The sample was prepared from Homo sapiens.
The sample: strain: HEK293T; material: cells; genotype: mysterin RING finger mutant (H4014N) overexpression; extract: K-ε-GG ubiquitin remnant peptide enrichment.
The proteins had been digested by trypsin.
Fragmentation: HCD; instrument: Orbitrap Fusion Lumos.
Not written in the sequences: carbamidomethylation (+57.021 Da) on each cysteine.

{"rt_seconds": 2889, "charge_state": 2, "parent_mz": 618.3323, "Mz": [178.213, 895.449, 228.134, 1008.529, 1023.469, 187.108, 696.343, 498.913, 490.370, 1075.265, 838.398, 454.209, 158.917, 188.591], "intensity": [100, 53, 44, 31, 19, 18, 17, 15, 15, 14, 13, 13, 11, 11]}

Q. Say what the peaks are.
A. 454.209 [y3] | 696.343 [y4] | 895.449 [y6] | 1008.529 [y7] | 228.134 [b2]

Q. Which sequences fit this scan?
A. LNLAQK[GG]CFK
Assignment confidence: 98%
Runners-up: n/a

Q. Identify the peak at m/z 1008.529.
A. m/z 1008.529 = y7; the last 7 residues (LAQKCFK), charge 1+.

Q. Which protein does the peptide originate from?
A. NEDD8 ultimate buster 1 (NUB1, Q9Y5A7), residues 307 to 315.